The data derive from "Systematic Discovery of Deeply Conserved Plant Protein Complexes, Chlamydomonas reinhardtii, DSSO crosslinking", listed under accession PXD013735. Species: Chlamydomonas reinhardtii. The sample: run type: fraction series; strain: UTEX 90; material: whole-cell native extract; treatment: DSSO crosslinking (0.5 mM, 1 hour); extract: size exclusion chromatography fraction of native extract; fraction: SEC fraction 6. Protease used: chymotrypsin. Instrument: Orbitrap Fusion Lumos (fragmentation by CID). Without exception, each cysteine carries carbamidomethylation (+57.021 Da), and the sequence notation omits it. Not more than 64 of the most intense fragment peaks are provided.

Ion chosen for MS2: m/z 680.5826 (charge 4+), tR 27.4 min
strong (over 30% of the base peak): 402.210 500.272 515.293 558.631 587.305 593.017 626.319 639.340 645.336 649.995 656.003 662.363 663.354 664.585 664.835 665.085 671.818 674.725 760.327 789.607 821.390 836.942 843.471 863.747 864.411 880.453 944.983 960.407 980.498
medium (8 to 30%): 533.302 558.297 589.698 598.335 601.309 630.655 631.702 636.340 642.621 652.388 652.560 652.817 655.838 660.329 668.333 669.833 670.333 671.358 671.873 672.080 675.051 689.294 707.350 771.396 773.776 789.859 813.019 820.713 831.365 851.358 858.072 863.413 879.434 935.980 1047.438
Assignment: KEAAECAAESPQGQLRTRDVM[Oxidation]DKL [90%]
Elemental formula: C110H187N35O41S2 | Calculated mass: 2718.3065 Da | Backbone bonds with an ion: 9 of 23 | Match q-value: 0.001 | Source protein: Clathrin heavy chain (CHLRE_02g101400v5, A0A2K3E2B8) | Location: 388-411 | Organism: Chlamydomonas reinhardtii
Matched peaks:
  836.94 y14^2
  558.30 y14^3
  880.45 y15^2
  587.31 y15^3
  944.98 y16^2
  980.50 y17^2
  821.39 y22^3
  864.41 y23^3
  689.29 b6
  760.33 b7
  831.37 b8
  960.41 b9
  1047.44 b10
  820.71 b22^3
  863.41 b23^3
  935.98 y16-H2O^2
  664.59 precursor-CH4SO^4
  558.63 y14^3 13C
  664.84 precursor-CH4SO^4 13C
  665.09 precursor-CH4SO^4 13C2
  863.75 b23^3 13C